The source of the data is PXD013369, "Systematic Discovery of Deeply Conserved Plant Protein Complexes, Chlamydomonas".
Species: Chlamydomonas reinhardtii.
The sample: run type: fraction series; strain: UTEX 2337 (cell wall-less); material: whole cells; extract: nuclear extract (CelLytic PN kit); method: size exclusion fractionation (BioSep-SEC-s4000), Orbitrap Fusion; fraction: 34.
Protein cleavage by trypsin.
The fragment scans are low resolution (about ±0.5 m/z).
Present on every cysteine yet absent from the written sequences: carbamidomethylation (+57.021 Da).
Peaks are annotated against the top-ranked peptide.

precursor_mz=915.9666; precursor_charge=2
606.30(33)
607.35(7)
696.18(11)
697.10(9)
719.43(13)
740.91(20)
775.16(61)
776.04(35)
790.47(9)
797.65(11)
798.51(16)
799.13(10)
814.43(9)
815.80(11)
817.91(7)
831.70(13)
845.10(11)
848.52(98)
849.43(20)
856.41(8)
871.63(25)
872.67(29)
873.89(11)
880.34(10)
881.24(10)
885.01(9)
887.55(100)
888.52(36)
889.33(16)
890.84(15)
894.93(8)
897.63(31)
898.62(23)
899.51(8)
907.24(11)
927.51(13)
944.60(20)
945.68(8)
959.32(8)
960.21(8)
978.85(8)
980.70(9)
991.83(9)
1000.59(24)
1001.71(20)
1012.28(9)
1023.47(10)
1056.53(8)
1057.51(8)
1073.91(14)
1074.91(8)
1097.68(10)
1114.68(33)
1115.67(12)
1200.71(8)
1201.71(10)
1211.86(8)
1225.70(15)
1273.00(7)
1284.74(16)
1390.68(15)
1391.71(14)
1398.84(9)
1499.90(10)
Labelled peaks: 606.30 -> y6; 719.43 -> y7; 790.47 -> y8; 887.55 -> y9; 1000.59 -> y10; 1114.68 -> y11; 1284.74 -> y13; 1398.84 -> y14; 1499.90 -> y15; 944.60 -> b9; 1225.70 -> b12; 814.43 -> b8-NH3; 927.51 -> b9-NH3; 1023.47 -> b10-H2O; 907.24 -> p-H2O 2+; 607.35 -> y6 M+1; 888.52 -> y9 M+1; 945.68 -> b9 M+1; 1115.67 -> y11 M+1
Possible identities:
1. APYTNGLNLPAIGSATDR | high
Modified residues: none | Calculated mass: 1829.9272 Da | Error: -4.7 ppm | Share of listed intensity explained: 35% | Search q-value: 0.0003 | From protein: Dihydrolipoyl dehydrogenase (CHLRE_01g016514v5, A0A2K3E5S1) | Location: 364-381 | Measured neutral mass: 1829.919 Da